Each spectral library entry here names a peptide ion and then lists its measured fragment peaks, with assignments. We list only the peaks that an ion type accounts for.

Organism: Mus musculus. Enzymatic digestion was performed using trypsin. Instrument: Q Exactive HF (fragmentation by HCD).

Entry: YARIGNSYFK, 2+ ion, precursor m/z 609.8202
> 120.081[75] = immonium F
> 129.102[78] = y1-H2O
> 130.087[58] = y1-NH3
> 136.076[74] = immonium Y
> 147.113[100] = y1
> 207.113[8] = a2
> 276.169[8] = y2-H2O
> 294.181[80] = y2
> 373.188[6] = b7-NH3++
> 381.699[6] = b7++
> 391.208[8] = b3
> 487.268[6] = b4-NH3
> 675.357[12] = b6
> 734.398[12] = a7
> 744.377[13] = b7-H2O
> 762.392[44] = b7
> 1044.529[45] = a9
> 1072.530[43] = b9
Confidence: 0.99

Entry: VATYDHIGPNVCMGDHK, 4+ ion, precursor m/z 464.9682
> 104.053[61] = immonium M
> 110.072[84] = immonium H
> 129.102[70] = y1-H2O
> 130.086[43] = y1-NH3
> 136.076[52] = immonium Y
> 143.118[94] = a2
> 147.113[63] = y1
> 171.113[63] = b2
> 244.166[49] = a3
> 266.161[27] = y2-H2O
> 284.172[67] = y2
> 345.638[14] = y6++
> 416.158[17] = int. YDH
> 456.219[42] = y4
> 517.207[15] = int. TYDH
> 525.753[21] = b10-H2O++
> 529.238[15] = int. YDHI
> 587.261[63] = y5
> 672.257[15] = y6-H2O
> 687.309[24] = b6
> 690.271[100] = y6
> 789.340[14] = y7
> 1057.458[22] = y10
Confidence: 0.99

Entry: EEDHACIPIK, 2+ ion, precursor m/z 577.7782
> 102.056[18] = a1
> 110.072[56] = immonium H
> 129.102[66] = y1-H2O
> 130.086[63] = y1-NH3
> 147.113[100] = y1
> 231.098[8] = a2
> 241.082[7] = b2-H2O
> 260.197[13] = y2
> 357.250[33] = y3
> 391.223[6] = y7++
> 448.739[12] = y8++
> 493.167[7] = b4-H2O
> 564.206[7] = b5-H2O
> 568.775[47] = parent-H2O++
> 582.216[8] = b5
> 644.386[18] = y6
> 667.209[14] = b6-H2O
> 685.225[22] = b6
> 770.318[8] = a7
> 798.308[58] = b7
> 895.365[7] = b8
> 1008.451[7] = b9
Confidence: 0.99